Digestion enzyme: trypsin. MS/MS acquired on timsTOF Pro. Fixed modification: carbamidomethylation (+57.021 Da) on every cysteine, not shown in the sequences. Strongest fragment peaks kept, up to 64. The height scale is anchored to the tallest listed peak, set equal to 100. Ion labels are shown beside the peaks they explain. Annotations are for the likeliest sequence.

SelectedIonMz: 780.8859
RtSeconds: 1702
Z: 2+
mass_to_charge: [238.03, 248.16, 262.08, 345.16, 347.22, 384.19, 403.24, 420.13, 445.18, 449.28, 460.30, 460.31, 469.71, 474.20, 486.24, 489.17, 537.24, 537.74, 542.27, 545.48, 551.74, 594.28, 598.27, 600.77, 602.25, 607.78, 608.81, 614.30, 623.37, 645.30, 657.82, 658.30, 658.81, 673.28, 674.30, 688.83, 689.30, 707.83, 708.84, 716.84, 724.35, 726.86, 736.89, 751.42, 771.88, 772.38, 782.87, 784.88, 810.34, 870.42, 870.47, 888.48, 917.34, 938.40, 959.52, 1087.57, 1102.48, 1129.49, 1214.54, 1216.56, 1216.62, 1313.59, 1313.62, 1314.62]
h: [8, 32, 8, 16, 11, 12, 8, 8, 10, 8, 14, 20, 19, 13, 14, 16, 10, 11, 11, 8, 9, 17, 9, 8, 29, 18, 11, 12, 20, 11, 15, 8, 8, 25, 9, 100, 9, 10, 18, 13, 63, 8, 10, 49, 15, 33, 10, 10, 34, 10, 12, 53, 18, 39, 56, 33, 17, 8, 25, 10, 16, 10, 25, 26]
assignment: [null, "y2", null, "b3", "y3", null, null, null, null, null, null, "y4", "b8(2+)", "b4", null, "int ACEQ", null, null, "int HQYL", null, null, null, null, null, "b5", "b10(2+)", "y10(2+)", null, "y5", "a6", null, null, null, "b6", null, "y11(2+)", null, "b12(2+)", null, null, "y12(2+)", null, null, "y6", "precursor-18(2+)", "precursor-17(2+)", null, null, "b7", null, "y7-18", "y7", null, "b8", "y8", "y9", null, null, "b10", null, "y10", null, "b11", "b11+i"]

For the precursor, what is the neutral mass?
It comes to 1559.757 Da, via (m/z − 1.00728) × 2.

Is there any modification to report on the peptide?
No, there is none to report.

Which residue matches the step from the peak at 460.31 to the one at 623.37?
It works out to 163.06, which fits tyrosine (Y) (residue mass 163.06).

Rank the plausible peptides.
LACEQAHQYLVTK (prob. 99%)

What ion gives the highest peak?
That peak, m/z 688.83, is y11(2+): the last 11 residues (CEQAHQYLVTK), charge 2+.

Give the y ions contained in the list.
y2, y3, y4, y5, y6, y7, y8, y9, y10, y11 and y12.

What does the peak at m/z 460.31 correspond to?
m/z 460.31 corresponds to y4, i.e. the last 4 residues (LVTK), charge 1+.